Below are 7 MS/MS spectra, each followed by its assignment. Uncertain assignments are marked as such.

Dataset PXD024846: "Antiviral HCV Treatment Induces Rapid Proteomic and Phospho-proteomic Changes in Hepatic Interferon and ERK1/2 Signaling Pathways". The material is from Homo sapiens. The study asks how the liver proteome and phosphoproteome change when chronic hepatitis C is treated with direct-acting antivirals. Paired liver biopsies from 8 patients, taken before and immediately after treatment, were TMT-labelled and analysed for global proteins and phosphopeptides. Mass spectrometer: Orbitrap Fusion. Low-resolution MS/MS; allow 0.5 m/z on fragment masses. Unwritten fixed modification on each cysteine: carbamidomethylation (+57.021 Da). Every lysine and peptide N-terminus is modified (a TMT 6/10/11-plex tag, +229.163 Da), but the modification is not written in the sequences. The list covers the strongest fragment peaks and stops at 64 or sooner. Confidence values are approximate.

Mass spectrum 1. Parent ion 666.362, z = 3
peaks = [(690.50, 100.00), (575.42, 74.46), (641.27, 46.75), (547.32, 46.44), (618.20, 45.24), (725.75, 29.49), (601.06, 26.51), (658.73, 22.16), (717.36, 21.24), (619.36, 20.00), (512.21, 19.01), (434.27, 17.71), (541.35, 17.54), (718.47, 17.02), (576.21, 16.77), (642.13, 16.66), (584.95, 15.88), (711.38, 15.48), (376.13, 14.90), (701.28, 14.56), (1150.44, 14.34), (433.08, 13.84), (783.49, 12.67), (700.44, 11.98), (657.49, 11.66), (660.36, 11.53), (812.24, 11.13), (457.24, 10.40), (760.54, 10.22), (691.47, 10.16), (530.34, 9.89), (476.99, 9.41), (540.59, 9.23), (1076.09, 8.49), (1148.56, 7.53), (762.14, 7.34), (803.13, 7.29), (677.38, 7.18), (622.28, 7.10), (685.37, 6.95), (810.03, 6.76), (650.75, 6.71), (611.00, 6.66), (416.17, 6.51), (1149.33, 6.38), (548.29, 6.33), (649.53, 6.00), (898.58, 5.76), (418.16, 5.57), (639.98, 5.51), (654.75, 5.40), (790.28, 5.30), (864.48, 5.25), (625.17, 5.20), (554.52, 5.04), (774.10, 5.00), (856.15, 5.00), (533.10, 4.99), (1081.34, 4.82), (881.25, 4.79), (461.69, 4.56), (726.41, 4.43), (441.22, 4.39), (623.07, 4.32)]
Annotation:
mz,ion
376.13,y1
433.08,y2
547.32,y3
618.20,y4
717.36,y5
881.25,b5
540.59,b7++
690.50,b10++
725.75,b11++
575.42,b8-H2O++
641.27,b10-H3PO4++ or b9++
660.36,prec-H2O+++
548.29,y3 M+1
619.36,y4 M+1
Sequence: ELS(ph)EIAQSIVANGK
How sure: 99%
Monoisotopic mass: 1996.0648 Da
From protein: Fructose-bisphosphate aldolase B (ALDOB, P05062)
Protein positions: 15-28
Protein's organism: Homo sapiens

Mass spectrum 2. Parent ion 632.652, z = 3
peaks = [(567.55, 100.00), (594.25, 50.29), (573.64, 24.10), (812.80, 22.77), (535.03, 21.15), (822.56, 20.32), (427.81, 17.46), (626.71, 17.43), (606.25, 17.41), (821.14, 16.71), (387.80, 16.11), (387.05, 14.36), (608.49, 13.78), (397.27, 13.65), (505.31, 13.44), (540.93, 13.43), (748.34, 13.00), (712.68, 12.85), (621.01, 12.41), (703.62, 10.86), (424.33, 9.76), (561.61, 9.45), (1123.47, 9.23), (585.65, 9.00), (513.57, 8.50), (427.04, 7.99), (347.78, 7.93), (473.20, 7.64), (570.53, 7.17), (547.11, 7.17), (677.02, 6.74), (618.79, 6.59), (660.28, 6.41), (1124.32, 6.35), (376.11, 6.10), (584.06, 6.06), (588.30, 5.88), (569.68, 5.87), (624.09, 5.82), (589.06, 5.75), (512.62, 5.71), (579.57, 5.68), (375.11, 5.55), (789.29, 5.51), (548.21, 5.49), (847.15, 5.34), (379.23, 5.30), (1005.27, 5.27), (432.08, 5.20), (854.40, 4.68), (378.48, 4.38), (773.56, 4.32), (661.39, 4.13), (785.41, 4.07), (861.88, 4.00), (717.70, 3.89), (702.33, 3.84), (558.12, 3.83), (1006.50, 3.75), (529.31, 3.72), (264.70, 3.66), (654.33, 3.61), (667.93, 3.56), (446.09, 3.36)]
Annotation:
mz,ion
375.11,y3
660.28,y6
618.79,b9++
529.31,y5-H2O
608.49,b4-NH3
347.78,b5-H3PO4++
505.31,b8-H3PO4++
569.68,b9-H3PO4++
677.02,b11-H3PO4++
712.68,b12-H3PO4++
748.34,b13-H3PO4++
812.80,b14-H3PO4++
Sequence: AARPS(ph)VSEELTAAER
How sure: 95%
Monoisotopic mass: 1894.9353 Da
From protein: Uncharacterized protein C1orf53 (C1orf53, Q5VUE5)
Protein positions: 63-77
Protein's organism: Homo sapiens

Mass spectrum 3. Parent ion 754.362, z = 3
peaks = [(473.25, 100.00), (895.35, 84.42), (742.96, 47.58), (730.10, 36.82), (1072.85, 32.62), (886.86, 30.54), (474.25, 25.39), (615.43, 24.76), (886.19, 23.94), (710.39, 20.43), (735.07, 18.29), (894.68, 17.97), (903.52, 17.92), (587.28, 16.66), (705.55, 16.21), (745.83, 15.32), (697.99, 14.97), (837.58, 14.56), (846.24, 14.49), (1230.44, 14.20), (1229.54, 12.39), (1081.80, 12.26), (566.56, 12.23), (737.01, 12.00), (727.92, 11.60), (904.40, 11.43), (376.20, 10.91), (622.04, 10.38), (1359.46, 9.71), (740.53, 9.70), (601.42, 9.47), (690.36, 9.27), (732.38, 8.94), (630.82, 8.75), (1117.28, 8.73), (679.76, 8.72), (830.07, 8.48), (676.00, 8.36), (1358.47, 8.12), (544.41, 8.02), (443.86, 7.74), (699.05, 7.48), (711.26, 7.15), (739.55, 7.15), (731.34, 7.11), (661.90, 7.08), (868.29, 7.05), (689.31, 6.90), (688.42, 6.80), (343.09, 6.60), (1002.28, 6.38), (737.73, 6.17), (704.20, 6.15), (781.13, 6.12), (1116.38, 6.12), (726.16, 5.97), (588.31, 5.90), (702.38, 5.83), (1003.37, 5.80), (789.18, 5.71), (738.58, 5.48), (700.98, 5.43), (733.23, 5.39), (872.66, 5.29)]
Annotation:
mz,ion
376.20,y1
473.25,y2
587.28,y3
903.52,y6
886.86,y13++
343.09,b1
1002.28,b6
1116.38,b7
1229.54,b8
615.43,b8++
1358.47,b9
679.76,b9++
781.13,b11++
895.35,b13++
601.42,b3-H2O
566.56,b8-H3PO4++
846.24,b13-H3PO4++
630.82,b9-H3PO4++ or y9++
837.58,y13-H3PO4++ or b12++
474.25,y2 M+1
588.31,y3 M+1
Sequence: LFES(ph)SENIEDSNNPK
How sure: 60%
Alternative assignments: LFESS(ph)ENIEDSNNPK - 40%
Too few site-determining ions to place the modification firmly.
From protein: Protein EVI2B (EVI2B, P34910)
Protein positions: 291-305
Protein's organism: Homo sapiens

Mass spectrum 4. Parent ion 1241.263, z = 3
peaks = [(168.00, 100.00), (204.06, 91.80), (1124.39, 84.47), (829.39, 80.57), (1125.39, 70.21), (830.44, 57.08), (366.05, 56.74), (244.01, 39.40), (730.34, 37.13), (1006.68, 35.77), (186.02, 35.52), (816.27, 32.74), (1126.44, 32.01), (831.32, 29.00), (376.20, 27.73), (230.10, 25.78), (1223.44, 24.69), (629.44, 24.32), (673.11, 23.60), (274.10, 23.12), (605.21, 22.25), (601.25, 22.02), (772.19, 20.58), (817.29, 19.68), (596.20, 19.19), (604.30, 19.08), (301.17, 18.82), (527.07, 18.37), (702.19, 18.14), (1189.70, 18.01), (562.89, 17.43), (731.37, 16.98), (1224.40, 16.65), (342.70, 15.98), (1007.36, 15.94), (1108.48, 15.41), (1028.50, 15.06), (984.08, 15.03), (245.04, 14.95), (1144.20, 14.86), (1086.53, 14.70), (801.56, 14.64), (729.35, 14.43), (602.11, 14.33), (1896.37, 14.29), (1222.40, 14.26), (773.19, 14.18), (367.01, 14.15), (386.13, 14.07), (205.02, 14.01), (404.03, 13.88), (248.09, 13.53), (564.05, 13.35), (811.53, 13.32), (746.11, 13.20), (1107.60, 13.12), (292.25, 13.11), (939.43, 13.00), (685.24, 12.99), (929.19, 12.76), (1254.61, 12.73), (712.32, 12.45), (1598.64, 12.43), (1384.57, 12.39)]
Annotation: no assignments
Sequence: none found

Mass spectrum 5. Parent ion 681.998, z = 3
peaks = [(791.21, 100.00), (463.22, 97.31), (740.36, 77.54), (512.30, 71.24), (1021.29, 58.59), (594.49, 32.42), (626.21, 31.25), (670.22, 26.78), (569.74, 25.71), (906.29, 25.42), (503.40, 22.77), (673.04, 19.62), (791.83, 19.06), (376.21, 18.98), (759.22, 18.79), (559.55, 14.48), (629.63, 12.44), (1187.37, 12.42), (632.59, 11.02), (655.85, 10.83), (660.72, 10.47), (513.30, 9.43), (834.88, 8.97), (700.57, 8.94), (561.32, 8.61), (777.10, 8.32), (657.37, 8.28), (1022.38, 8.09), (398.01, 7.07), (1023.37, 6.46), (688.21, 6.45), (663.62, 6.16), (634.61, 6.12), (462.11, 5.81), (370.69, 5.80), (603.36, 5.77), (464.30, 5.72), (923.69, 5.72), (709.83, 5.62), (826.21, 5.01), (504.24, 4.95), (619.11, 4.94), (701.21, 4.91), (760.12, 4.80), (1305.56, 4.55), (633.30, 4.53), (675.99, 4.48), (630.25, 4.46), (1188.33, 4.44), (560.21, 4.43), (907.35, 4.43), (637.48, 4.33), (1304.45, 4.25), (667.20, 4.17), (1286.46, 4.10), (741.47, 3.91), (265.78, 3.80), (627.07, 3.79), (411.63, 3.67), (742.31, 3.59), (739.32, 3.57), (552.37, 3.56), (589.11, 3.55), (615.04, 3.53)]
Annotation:
mz,ion
376.21,y1
463.22,y2
626.21,y3
740.36,y4
370.69,y4++
512.30,y7++
569.74,y8++
688.21,b4
759.22,b5
906.29,b6
1021.29,b7
559.55,b8++
603.36,b9++
1304.45,b10
709.83,b11++
791.21,b12++
834.88,b13++
503.40,y7-H2O++
462.11,b7-H3PO4++
1187.37,b9-H2O
594.49,b9-H2O++
1286.46,b10-H2O
660.72,b11-H3PO4++
464.30,y2 M+1
627.07,y3 M+1
741.47,y4 M+1
760.12,b5 M+1
907.35,b6 M+1
1022.38,b7 M+1
1188.33,b9-H2O M+1
Sequence: SS(ph)GFAFDPSVNYSK
How sure: 75%
Alternative assignments: S(ph)SGFAFDPSVNYSK - 25%
Too few site-determining ions to place the modification firmly.
From protein: E3 ubiquitin-protein ligase TRIM22 (TRIM22, Q8IYM9)
Protein positions: 383-396
Protein's organism: Homo sapiens

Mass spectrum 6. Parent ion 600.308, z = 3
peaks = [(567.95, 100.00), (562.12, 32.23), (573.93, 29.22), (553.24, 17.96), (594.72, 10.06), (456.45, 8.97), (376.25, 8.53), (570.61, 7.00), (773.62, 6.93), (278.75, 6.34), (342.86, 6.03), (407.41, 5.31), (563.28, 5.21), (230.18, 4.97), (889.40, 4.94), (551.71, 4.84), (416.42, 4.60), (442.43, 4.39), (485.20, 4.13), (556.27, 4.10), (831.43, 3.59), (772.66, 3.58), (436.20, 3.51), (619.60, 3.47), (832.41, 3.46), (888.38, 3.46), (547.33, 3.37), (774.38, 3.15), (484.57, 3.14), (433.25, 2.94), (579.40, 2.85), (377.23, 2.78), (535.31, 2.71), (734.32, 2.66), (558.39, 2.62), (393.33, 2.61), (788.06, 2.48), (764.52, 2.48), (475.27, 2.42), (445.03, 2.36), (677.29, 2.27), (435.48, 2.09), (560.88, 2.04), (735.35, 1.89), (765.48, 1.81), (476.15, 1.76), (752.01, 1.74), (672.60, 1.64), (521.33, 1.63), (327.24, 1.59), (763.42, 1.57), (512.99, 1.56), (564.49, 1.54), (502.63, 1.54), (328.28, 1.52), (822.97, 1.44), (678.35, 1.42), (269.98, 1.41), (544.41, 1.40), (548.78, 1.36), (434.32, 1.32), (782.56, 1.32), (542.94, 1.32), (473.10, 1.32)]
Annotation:
mz,ion
376.25,y1
475.27,y2
677.29,y4
734.32,y5
831.43,y6
416.42,y6++
888.38,y7
456.45,b5++
556.27,b3-H3PO4
278.75,b3-H3PO4++
342.86,b4-H3PO4++
553.24,b8-NH3++ or b8-H2O++
562.12,b8++ or y3
567.95,prec-H3PO4+++
377.23,y1 M+1
Sequence: RTS(ph)QEGPGDSVK
How sure: 70%
Alternative assignments: RT(ph)SQEGPGDSVK - 30%
Too few site-determining ions to place the modification firmly.
From protein: Kinesin light chain 4 (KLC4, Q9NSK0)
Protein positions: 517-528
Protein's organism: Homo sapiens

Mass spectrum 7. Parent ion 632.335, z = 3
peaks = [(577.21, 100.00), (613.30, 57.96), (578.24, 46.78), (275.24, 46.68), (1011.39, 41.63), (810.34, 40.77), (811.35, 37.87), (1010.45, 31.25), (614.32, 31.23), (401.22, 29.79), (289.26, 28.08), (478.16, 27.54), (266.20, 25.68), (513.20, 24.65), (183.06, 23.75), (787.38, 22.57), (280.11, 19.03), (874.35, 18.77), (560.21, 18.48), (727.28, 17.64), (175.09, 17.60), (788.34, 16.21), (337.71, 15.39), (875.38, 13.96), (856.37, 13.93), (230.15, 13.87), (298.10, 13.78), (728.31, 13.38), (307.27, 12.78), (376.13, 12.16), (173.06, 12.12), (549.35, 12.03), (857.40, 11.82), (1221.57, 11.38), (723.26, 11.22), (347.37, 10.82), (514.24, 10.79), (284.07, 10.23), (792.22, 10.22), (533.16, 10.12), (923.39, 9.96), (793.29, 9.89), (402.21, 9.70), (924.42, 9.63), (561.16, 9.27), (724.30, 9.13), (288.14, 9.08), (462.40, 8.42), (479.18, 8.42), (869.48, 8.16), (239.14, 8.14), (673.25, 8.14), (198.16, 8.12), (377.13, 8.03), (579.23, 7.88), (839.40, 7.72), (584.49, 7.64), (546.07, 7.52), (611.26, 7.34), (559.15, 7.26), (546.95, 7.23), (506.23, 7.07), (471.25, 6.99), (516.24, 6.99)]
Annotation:
mz,ion
175.09,y1
288.14,y2
401.22,y3
516.24,y4
613.30,y5
307.27,y5++
727.28,y6
1221.57,y10
478.16,b2
577.21,b3
289.26,b3++
787.38,b5
874.35,b6
810.34,y7-H3PO4
462.40,y8-H3PO4++
1010.45,y9-H3PO4
506.23,y9-H3PO4++
559.15,b3-H2O
856.37,b6-H2O
402.21,y3 M+1
479.18,b2 M+1
578.24,b3 M+1
614.32,y5 M+1
Sequence: M(ox)TVPISIT(ph)NPDLLR
How sure: 95%
Monoisotopic mass: 1893.9838 Da
From protein: Acetyl-CoA carboxylase 2 (ACACB, O00763)
Protein positions: 1335-1348
Protein's organism: Homo sapiens